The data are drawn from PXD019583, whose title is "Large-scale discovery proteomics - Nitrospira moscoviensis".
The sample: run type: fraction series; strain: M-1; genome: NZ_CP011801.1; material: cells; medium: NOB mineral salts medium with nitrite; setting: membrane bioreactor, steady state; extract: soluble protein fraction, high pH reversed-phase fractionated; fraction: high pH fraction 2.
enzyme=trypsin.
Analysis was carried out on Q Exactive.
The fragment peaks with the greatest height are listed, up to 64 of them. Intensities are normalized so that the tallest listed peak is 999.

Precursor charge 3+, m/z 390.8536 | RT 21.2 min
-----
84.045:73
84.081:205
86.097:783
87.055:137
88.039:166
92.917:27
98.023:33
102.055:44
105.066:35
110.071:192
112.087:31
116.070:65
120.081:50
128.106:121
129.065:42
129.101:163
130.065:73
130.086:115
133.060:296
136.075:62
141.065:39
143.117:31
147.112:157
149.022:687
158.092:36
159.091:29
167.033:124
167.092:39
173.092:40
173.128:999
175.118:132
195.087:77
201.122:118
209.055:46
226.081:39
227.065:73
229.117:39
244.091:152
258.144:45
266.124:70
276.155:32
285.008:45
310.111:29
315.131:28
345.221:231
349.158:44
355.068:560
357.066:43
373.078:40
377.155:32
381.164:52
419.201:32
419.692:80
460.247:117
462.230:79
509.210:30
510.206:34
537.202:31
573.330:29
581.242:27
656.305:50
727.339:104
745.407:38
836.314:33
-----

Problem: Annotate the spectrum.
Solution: 173.128 [a2] | 86.097 [imm. L/I] | 84.081 [imm. K-NH3] | 110.071 [imm. H] | 88.039 [imm. D] | 129.101 [y1-H2O] | 147.112 [y1] | 201.122 [b2] | 130.086 [y1-NH3] | 727.339 [y6] | 419.692 [y7-NH3++] | 462.230 [y3] | 84.045 [imm. E-H2O] | 130.065 [y2-NH3++] | 266.124 [internal AGH] | 381.164 [internal GHW] | 656.305 [y5] | 258.144 [y2-H2O] | 102.055 [imm. E] | 510.206 [internal GHWE] | 419.201 [y7-H2O++] | 276.155 [y2] | 159.091 [imm. W]

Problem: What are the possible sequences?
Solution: {"SIDQAGHWEK": "99%"}

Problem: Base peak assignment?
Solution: The signal at m/z 173.128 corresponds to a2, namely the first 2 residues (SI), charge 1+, minus CO.